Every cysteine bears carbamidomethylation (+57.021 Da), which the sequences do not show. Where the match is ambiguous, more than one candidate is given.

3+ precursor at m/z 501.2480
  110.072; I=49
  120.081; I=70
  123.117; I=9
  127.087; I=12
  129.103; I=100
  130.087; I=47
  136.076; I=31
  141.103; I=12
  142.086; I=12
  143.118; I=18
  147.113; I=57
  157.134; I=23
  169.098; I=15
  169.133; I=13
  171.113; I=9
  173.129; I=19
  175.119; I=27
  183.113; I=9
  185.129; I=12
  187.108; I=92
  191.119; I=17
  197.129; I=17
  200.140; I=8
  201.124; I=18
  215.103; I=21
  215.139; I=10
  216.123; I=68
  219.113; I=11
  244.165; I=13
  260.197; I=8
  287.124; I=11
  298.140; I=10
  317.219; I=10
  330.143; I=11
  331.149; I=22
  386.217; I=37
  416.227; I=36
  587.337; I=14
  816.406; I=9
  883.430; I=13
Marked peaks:
mz,ion
147.113,y1
260.197,y2
317.219,y3
883.430,y8
215.103,b2
129.103,y1-H2O
130.087,y1-NH3
187.108,a2
110.072,H immonium
120.081,F immonium
Interpretation: DVAFSVGHEQDGIK (probable)
Modified residues: none
Elemental formula: C65H100N18O23
Monoisotopic mass: 1500.7209 Da
Precursor mass error: +0.9 ppm
Matched intensity: 47%
Backbone bonds with an ion: 5 of 13
Organism: Caenorhabditis elegans
Neutral mass: 1500.722 Da

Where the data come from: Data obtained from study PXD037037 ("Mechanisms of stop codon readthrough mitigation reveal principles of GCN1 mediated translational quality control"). Species listed for the study: Caenorhabditis elegans and Homo sapiens. Cleaved with trypsin. Peptides were fragmented with HCD and the spectra were recorded on Q Exactive HF.